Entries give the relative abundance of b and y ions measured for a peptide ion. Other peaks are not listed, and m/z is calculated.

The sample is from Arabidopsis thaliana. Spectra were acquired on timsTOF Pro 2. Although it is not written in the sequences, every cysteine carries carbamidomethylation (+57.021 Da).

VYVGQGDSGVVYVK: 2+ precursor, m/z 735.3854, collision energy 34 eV
362.207(80%) b3|409.245(68%) y3|547.287(100%) b5|604.309(75%) b6|751.435(74%) y7
866.462(86%) y8|923.483(71%) y9|962.458(19%) b10|1051.542(26%) y10|1061.526(64%) b11
1108.563(26%) y11|1207.632(77%) y12

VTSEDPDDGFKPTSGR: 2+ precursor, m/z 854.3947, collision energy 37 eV
201.123(100%) b2|517.273(38%) y5|744.305(63%) b7|792.436(35%) y7|849.458(35%) y8
1176.564(52%) y11|1291.591(26%) y12

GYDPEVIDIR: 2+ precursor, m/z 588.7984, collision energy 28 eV
288.203(77%) y2|403.230(63%) y3|516.314(63%) y4|615.382(39%) y5|661.283(100%) b6
744.425(81%) y6|774.367(33%) b7|841.478(38%) y7|956.505(71%) y8

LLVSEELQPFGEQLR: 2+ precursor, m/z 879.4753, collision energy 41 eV
326.244(99%) b3|542.318(44%) b5|545.304(80%) y4|602.326(39%) y5|671.361(37%) b6
749.394(25%) y6|784.445(36%) b7|846.447(100%) y7|912.504(52%) b8|974.505(40%) y8
1087.589(62%) y9|1216.632(46%) y10|1432.707(20%) y12

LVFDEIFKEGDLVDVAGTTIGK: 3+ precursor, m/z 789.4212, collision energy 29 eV
418.266(40%) y4|480.772(68%) y10++|496.776(42%) b8++|576.335(47%) y6|623.338(44%) y13++
647.322(28%) b11++|647.372(48%) y7|703.864(9%) b12++|717.382(27%) b6|746.441(26%) y8
751.907(41%) y15++|753.398(50%) b13++|810.911(50%) b14++|825.441(100%) y16++|860.446(30%) b15++
861.468(62%) y9|864.450(36%) b7|881.983(45%) y17++|895.964(35%) b16++|946.504(46%) y18++
960.536(26%) y10|1004.018(4%) y19++|1025.523(52%) b19++|1077.552(64%) y20++|1121.588(23%) b9
1127.086(14%) y21++|1293.636(17%) b11|1374.711(4%) y14|1406.720(27%) b12

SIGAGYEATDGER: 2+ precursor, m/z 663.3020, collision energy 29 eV
258.145(48%) b3|361.183(59%) y3|476.210(100%) y4|577.258(33%) y5|648.295(62%) y6
678.309(11%) b7|777.337(36%) y7|940.401(51%) y8|965.421(47%) b10|997.422(44%) y9
1068.459(60%) y10|1125.481(23%) y11